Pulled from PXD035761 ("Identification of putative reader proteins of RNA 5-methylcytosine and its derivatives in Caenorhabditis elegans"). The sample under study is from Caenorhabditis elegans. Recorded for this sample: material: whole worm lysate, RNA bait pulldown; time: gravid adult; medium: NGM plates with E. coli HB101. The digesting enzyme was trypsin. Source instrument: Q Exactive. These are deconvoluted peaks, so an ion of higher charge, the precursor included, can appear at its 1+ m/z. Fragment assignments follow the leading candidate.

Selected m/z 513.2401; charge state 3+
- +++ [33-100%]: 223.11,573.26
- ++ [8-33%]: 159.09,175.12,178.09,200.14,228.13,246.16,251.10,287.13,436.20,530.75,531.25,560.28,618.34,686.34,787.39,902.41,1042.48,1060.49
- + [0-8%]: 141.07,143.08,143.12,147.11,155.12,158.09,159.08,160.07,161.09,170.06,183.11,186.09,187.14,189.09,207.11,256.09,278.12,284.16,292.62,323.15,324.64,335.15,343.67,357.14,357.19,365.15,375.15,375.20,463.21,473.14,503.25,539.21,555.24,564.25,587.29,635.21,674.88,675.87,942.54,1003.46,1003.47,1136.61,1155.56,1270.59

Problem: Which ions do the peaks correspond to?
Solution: 141.07: internal GT-18; 158.09: y1-17; 159.08: internal GT; 175.12: y1; 200.14: internal NL-28; 223.11: a2; 228.13: internal NL; 251.10: b2; 287.13: y4^2; 335.15: y2; 343.67: y5^2; 365.15: b3; 375.15: internal GTDT; 436.20: y3; 555.24: y4-18; 573.26: y4; 587.29: y10^2; 686.34: y5; 787.39: y6; 902.41: y7; 1003.46: y8; 1042.48: y9-18; 1060.49: y9; 1155.56: y10-18; 1270.59: y11-17

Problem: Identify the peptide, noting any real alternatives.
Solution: SYNLGTDTIHTC(cam)R
Posterior probability: 99%

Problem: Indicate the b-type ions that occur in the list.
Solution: b2 and b3.

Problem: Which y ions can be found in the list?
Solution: y1, y2, y3, y4, y5, y6, y7, y8, y9 and y10.